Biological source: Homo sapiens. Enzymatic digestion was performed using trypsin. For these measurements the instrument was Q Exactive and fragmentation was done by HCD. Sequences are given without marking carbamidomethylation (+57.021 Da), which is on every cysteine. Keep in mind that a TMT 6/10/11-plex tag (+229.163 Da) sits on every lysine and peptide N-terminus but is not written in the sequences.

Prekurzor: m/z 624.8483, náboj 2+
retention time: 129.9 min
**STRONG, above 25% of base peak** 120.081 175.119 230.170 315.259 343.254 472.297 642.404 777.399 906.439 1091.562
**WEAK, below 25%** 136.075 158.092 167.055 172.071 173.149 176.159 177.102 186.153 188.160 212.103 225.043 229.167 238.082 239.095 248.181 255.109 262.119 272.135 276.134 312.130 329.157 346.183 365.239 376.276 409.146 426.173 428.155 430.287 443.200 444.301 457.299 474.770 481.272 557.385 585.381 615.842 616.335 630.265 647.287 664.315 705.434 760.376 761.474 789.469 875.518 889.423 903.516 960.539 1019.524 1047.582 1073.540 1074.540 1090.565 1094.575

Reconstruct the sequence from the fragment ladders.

At charge 2+, a precursor m/z of 624.8483 gives a neutral mass of 1247.682 Da.

Starting from water plus a proton (19.018), the y series reads from the C-terminus:
y1 175.119: +156.101 = R
y3 346.183: +171.064 = perhaps G + N (order unknown)
y 664.315: +318.132 = an unassigned stretch
y 777.399: +113.084 = L/I
y 906.439: +129.040 = E
MH+ minus the last y ion: 342.25 = L/I with the terminal +229.16

Series: b; read from: N-terminus; start: a proton (1.007):
b1 343.254: +342.247 = L/I with the terminal +229.16
b2 472.297: +129.043 = E
b3 585.381: +113.084 = L/I
b4 642.404: +57.023 = G
b5 789.469: +147.065 = F
b6 903.516: +114.047 = N
b7 960.539: +57.023 = G
(MH+ - H2O) less the final b ion: 270.14 = perhaps N + R (order unknown)

The complement of y 175.119 lies 114.04 from b 960.539: N

LEIGFNGNR matches; calculated mass 1247.683 Da. The steps do not tell L from I, so the letters chosen there are not shown by the ladders.

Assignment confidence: 99%
Peak labels: y1+ (175.119), y3+ (346.183), y6+ (664.315), y7+ (777.399), y8+ (906.439), b1+ (343.254), b2+ (472.297), b3+ (585.381), b4+ (642.404), b5+ (789.469), b6+ (903.516), b7+ (960.539), y1-NH3+ (158.092), y2-NH3+ (272.135), y3-NH3+ (329.157), y4-NH3+ (443.200), y6-NH3+ (647.287), y7-NH3+ (760.376), y8-NH3+ (889.423), a1+ (315.259), a2+ (444.301), a3+ (557.385), a5+ (761.474), a6+ (875.518), parent-H2O++ (615.842), parent-NH3++ (616.335), internal NG (172.071), internal FN (262.119), F immonium (120.081), tag ion (230.170)